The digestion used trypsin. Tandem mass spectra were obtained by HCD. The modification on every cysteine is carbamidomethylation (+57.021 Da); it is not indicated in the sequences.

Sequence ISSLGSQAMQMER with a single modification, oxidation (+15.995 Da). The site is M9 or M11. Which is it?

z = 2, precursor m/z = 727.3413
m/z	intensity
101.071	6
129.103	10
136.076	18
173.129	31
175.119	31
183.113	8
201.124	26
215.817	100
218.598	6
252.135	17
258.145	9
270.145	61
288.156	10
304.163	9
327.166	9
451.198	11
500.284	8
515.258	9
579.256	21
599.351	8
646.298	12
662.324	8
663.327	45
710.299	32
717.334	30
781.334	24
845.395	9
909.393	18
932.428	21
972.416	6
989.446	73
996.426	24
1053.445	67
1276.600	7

Result: site M11, ISSLGSQAMQM[Oxidation]ER. The evidence from y3 at 451.198 and y4 at 579.256 fits M11 and not M9.

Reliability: 99%
Peaks accounted for:
175.119	y1
304.163	y2
451.198	y3
579.256	y4
710.299	y5
781.334	y6
909.393	y7
996.426	y8
1053.445	y9
201.124	b2
288.156	b3
515.258	y4-CH4SO
646.298	y5-CH4SO
717.334	y6-CH4SO
845.395	y7-CH4SO
932.428	y8-CH4SO
989.446	y9-CH4SO
1276.600	y12-CH4SO
183.113	b2-H2O
270.145	b3-H2O
173.129	a2
258.145	int(SLG)
101.071	immonium Q